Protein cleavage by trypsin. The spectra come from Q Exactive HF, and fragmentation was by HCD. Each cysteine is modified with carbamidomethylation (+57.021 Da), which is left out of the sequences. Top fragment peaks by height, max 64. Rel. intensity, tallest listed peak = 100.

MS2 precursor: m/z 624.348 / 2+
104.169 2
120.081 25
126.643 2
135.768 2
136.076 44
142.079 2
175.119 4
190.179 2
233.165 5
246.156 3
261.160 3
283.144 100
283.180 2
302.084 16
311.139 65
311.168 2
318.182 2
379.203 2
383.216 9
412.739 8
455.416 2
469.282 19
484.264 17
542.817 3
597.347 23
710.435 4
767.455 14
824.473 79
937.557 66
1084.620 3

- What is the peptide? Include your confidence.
  * YFLGGLLTHAR 99%

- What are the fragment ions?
    120.081 immonium F
  136.076 immonium Y
  175.119 y1
  233.165 int FL-CO
  246.156 y2
  261.160 int FL
  283.144 a2
  311.139 b2
  318.182 int FLG
  383.216 y3
  412.739 y8++
  469.282 y9++
  484.264 y4
  542.817 y10++
  597.347 y5
  710.435 y6
  767.455 y7
  824.473 y8
  937.557 y9
  1084.620 y10